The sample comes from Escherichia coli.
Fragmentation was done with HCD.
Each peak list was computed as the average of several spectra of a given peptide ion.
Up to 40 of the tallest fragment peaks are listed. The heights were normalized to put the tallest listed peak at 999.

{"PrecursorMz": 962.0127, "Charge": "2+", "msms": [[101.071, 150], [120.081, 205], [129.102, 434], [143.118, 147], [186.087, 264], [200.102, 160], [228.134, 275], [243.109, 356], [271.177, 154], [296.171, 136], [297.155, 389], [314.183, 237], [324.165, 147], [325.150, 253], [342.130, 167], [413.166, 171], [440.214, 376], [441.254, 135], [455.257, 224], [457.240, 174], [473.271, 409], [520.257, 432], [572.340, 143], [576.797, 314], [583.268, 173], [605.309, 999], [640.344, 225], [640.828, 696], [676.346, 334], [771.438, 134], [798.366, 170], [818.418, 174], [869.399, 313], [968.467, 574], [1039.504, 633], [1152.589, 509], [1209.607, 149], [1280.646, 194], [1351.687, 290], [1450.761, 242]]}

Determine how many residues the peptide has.
Residue count: 20.

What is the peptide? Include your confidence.
* KDVNPDEAVAIGAAVQGGVL (0.99)

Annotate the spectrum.
y5 (473.271), y6 (572.340), y9 (771.438), b4 (457.240), b7 (798.366), b8 (869.399), b9 (968.467), b10 (1039.504), b10^2 (520.257), b11 (1152.589), b11^2 (576.797), b12 (1209.607), b12^2 (605.309), b13 (1280.646), b13^2 (640.828), b14 (1351.687), b14^2 (676.346), b15 (1450.761), b17^2 (818.418), b4-NH3 (440.214), int. QG (186.087), int. GAA (200.102), int. VQ (228.134), int. QGG (243.109), int. PDE (342.130), int. PDEA (413.166), int. PDEAVA (583.268), imm(Q) (101.071)

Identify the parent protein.
Chaperone protein DnaK (dnaK, P0A6Y8), residues 363 to 382.

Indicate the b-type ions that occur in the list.
b4, b7, b8, b9, b10, b11, b12, b13, b14, b15 and b17.